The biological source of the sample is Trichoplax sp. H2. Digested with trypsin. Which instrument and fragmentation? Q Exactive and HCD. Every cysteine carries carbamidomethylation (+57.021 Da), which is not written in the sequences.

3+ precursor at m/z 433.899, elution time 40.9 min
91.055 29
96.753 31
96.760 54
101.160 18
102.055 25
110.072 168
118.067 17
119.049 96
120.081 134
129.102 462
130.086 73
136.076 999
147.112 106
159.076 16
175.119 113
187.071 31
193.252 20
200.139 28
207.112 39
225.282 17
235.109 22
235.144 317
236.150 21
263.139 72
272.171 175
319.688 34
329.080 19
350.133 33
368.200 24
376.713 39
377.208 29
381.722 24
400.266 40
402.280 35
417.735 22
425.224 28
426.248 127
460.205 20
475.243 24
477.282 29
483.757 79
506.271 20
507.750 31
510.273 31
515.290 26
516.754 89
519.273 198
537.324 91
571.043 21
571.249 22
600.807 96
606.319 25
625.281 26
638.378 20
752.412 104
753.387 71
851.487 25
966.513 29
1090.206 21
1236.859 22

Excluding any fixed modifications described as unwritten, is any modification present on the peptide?
No, none to report.

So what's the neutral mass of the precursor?
It comes to 1298.675 Da, via (m/z − 1.00728) × 3.

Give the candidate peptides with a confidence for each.
VYADVNTHKPR [confident]

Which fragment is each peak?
[(175.119, "y(1)"), (272.171, "y(2)"), (400.266, "y(3)"), (537.324, "y(4)"), (638.378, "y(5)"), (319.688, "y(5)++"), (752.412, "y(6)"), (376.713, "y(6)++"), (851.487, "y(7)"), (426.248, "y(7)++"), (966.513, "y(8)"), (483.757, "y(8)++"), (519.273, "y(9)++"), (600.807, "y(10)++"), (263.139, "b(2)"), (368.200, "y(6)-NH3++"), (417.735, "y(7)-NH3++"), (475.243, "y(8)-NH3++"), (510.273, "y(9)-H2O++"), (235.144, "a(2)"), (159.076, "int(AD-CO)"), (187.071, "int(AD)"), (207.112, "int(YA-CO)"), (235.109, "int(YA)"), (350.133, "int(YAD)"), (110.072, "immonium H"), (136.076, "immonium Y"), (236.150, "a(2) isotope")]

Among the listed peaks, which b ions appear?
b2.